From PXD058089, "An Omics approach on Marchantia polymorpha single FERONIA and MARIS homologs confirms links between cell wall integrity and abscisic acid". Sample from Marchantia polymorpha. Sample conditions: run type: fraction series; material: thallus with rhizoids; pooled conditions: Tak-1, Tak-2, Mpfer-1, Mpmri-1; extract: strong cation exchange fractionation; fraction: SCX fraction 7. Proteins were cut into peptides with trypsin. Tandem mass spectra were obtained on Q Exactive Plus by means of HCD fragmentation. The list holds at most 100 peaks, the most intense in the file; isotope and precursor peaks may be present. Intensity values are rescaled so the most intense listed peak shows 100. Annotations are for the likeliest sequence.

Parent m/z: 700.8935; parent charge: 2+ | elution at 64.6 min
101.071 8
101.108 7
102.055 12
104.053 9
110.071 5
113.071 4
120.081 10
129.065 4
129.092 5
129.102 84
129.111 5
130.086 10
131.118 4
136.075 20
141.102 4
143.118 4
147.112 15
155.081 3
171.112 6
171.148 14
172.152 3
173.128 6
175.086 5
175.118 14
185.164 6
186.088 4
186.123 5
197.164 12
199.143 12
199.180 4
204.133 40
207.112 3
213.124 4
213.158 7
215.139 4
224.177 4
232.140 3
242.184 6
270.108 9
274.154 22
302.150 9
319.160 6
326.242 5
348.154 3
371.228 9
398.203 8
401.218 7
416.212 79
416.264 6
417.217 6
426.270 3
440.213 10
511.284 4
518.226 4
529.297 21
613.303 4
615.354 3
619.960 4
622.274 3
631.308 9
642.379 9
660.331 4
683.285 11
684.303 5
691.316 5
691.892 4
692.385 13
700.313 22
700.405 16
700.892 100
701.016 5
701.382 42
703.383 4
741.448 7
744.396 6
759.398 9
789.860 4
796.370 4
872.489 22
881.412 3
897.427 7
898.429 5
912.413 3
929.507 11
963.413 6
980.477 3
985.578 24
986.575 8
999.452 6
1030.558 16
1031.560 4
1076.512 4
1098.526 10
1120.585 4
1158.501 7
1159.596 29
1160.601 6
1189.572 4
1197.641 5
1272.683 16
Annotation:
101.108: a1
102.055: imm(E)
104.053: imm(M)
129.102: y1-H2O
130.086: y1-NH3
147.112: y1
185.164: VI-CO internal
186.123: y2-H2O
204.133: y2
213.158: VI internal
224.177: b2-H2O
242.184: b2
270.108: PDG internal
319.160: y3
326.242: VIL internal
371.228: b3
398.203: y4-H2O
401.218: GMVI internal
416.212: y4
417.217: y4 isotope
511.284: b5-H2O
529.297: b5
642.379: y6
660.331: b6
691.892: precursor-H2O(2+)
692.385: precursor-NH3(2+)
700.892: precursor(2+)
741.448: y7
759.398: b7
872.489: b8
929.507: y9
985.578: b9
986.575: b9 isotope
1030.558: y10
1031.560: y10 isotope
1159.596: y11
1160.601: y11 isotope
1197.641: b11
1272.683: y12
Rank 1: KIETGMVILPDGK 99%
Modified residues: none
Monoisotopic mass: 1399.7745 Da
Share of listed intensity explained: 60%
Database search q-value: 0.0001
From protein: NADH:flavin oxidoreductase/NADH oxidase N-terminal domain-containing protein (AXG93_4123s1130, A0A176WJK5)
Protein positions: 140-152
Taxon: Marchantia polymorpha
Measured neutral mass: 1399.772 Da
Order taken from the database: none